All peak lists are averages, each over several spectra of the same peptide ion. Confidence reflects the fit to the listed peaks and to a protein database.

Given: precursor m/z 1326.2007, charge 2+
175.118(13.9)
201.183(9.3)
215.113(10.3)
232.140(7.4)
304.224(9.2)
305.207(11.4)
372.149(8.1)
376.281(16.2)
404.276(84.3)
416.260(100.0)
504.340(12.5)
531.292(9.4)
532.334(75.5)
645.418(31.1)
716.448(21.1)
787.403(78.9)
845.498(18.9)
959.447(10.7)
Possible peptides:
* (+304.21)-VQLAETYLSQAALGDANADAIGR - 99%
Formula: C107[13C]7H187N32[15N]O39
Calculated mass: 2650.3869 Da
Intensity explained: 96%
Bond coverage: 11 of 22
Source protein: Ribulose bisphosphate carboxylase/oxygenase activase, chloroplastic (RCA, P10896)
Location: 410-432
Taxon: Arabidopsis thaliana
Residues the ladder does not order: T6-L13, G14-D15, A16-A18, A20-I21
Peak identities:
175.118 → y1
232.140 → y2
416.260 → y4
531.292 → y5
787.403 → y8
959.447 → y10
404.276 → b1
532.334 → b2
645.418 → b3
716.448 → b4
845.498 → b5
215.113 → y2-17
376.281 → a1
504.340 → a2
372.149 → internal-DANA
305.207 → whole tag

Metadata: Sample origin: Arabidopsis thaliana. Fragmented using HCD.